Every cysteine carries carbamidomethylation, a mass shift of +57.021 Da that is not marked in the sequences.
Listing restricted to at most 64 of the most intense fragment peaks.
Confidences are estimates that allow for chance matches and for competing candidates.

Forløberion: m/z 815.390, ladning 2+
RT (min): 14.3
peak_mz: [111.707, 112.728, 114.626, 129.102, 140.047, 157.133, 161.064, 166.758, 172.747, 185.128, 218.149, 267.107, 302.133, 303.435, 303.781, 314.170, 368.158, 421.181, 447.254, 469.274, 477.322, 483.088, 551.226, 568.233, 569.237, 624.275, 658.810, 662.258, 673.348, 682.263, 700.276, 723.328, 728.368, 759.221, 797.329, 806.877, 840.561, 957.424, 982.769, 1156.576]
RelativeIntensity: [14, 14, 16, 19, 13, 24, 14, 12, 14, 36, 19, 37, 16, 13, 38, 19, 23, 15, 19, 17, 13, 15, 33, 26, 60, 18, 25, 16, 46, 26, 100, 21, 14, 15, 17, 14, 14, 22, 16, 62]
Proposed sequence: AIECPEKEPETQAK
Confidence: 90%
Could also be: none in contention
PTMs: only the fixed ones
Elemental formula: C68H112N18O26S
Theoretical neutral mass: 1628.7716 Da
Explained intensity: 34%
Bonds covered: 6 of 13
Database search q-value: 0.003
Protein match: Switch-associated protein 70-like (LOC116303334, A0A6P8IQN5)
Protein positions: 745-758
Neutral mass: 1628.765 Da
Cleavage: one end was not made by the enzyme
Fragment annotation:
ion	m/z
y1-H2O	129.102
a2	157.133
b2	185.128
y2	218.149
b3	314.170
y4	447.254
y11^2+	658.810
y6	673.348
y12^2+	723.328
precursor-NH3^2+	806.877
b8	957.424
y10	1156.576

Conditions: Taxonomy: Actinia fragacea. Experimental condition: extract: SDT buffer protein extract, trypsin digest. The digesting enzyme was trypsin. These are HCD spectra acquired on Q Exactive HF.